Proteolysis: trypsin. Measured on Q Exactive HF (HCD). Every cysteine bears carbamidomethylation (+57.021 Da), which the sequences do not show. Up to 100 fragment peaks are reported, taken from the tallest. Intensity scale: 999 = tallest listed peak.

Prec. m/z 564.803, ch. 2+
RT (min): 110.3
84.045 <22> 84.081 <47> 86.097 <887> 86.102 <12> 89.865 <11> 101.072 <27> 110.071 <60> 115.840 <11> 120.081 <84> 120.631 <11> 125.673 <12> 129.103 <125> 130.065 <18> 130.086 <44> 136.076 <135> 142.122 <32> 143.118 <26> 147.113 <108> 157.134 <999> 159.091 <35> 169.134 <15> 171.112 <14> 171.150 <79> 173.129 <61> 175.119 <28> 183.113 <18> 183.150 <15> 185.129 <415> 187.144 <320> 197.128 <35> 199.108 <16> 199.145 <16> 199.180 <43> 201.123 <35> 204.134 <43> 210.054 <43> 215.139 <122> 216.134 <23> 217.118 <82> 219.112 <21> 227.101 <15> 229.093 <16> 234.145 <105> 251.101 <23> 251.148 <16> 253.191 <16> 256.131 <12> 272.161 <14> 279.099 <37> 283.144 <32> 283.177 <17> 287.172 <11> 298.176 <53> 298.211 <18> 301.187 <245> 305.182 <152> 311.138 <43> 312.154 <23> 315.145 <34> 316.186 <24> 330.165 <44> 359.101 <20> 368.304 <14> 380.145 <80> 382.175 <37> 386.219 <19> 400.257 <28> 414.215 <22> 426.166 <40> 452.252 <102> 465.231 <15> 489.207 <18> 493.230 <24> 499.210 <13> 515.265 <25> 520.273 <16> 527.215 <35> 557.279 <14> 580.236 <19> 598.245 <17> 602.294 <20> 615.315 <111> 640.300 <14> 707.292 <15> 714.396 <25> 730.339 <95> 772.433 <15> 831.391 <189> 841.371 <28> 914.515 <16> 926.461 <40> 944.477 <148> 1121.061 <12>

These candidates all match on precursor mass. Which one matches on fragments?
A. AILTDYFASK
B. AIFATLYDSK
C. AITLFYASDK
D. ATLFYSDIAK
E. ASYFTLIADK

Best fit: A
Counting the matched b and y ions gives 10 for A, 4 for B, 4 for C, 1 for D and 1 for E.

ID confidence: firm
What each peak is: {"immonium K-NH3": 84.081, "immonium L/I": 86.097, "immonium F": 120.081, "y_1-H2O": 129.103, "y_1-NH3": 130.086, "immonium Y": 136.076, "y_1": 147.113, "a_2": 157.134, "b_2": 185.129, "internal-LT-CO": 187.144, "internal-LT-H2O": 197.128, "internal-LT": 215.139, "y_2-H2O": 216.134, "y_2-NH3": 217.118, "internal-FA": 219.112, "y_2": 234.145, "internal-DY-CO": 251.101, "internal-DY": 279.099, "internal-YF-CO": 283.144, "y_3-H2O": 287.172, "b_3": 298.211, "y_3": 305.182, "internal-YF": 311.138, "internal-LTD-H2O": 312.154, "internal-LTD": 330.165, "internal-TDY": 380.145, "internal-YFA": 382.175, "internal-DYF": 426.166, "y_4": 452.252, "internal-LTDY": 493.230, "y_9-H2O^2": 520.273, "internal-TDYF": 527.215, "y_5": 615.315, "y_6": 730.339, "y_7": 831.391, "y_8-H2O": 926.461, "y_8": 944.477}